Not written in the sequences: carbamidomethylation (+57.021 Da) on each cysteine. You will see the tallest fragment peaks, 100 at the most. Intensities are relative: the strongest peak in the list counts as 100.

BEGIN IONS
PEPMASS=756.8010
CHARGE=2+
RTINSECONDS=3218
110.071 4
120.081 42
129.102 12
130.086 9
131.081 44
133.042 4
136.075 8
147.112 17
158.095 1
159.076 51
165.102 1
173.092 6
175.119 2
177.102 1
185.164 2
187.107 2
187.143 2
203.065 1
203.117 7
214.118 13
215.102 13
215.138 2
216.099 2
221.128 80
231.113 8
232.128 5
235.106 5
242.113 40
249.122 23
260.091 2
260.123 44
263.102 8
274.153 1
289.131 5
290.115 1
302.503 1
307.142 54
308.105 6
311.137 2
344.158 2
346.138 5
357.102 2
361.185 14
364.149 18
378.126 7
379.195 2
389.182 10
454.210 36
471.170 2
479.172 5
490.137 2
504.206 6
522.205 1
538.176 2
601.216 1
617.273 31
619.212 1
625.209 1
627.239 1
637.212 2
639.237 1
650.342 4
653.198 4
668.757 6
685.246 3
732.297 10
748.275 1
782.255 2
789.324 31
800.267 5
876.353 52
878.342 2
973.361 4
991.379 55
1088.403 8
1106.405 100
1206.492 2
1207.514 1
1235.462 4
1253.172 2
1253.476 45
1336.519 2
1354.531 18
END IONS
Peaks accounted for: {"y1 +K": 147.112, "y2 +C": 307.142, "y3 +F": 454.210, "y4 +Y": 617.273, "y5 +D": 732.297, "y6 +G": 789.324, "y7 +S": 876.353, "y8 +D": 991.379, "y9 +D": 1106.405, "y10 +F": 1253.476, "y10(2+)": 627.239, "y11 +T": 1354.531, "b2 +SA": 159.076, "b3 +T": 260.123, "y1-H2O": 129.102, "y1-NH3": 130.086, "y2-H2O": 289.131, "y2-NH3": 290.115, "y8-H2O": 973.361, "y9-H2O": 1088.403, "y10-H2O": 1235.462, "y11-H2O": 1336.519, "y11-H2O(2+)": 668.757, "b3-H2O": 242.113, "b4-H2O": 389.182, "b5-H2O": 504.206, "a2": 131.081, "a3": 232.128, "int. AT": 173.092, "int. DS": 203.065, "int. TF-CO": 221.128, "int. TF-H2O": 231.113, "int. FD-CO": 235.106, "int. TF": 249.122, "int. FD": 263.102, "int. FC": 308.105, "int. YF": 311.137, "int. TFD-H2O": 346.138, "int. TFD": 364.149, "int. FDD": 378.126, "int. YFC": 471.170, "int. TFDD": 479.172, "Imm-F": 120.081, "Imm-C(cam)": 133.042, "Imm-Y": 136.075}
Interpretation: SATFDDSGDYFCK [very high, 99%]
Modifications: only the fixed ones | Elemental formula: C65H89N15O25S | Calculated monoisotopic mass: 1511.5875 Da | Bond coverage: 11 of 12 | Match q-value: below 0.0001

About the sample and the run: The sample originates from Nasonia vitripennis. The digest was prepared with trypsin. Mass spectrometer: Q Exactive HF.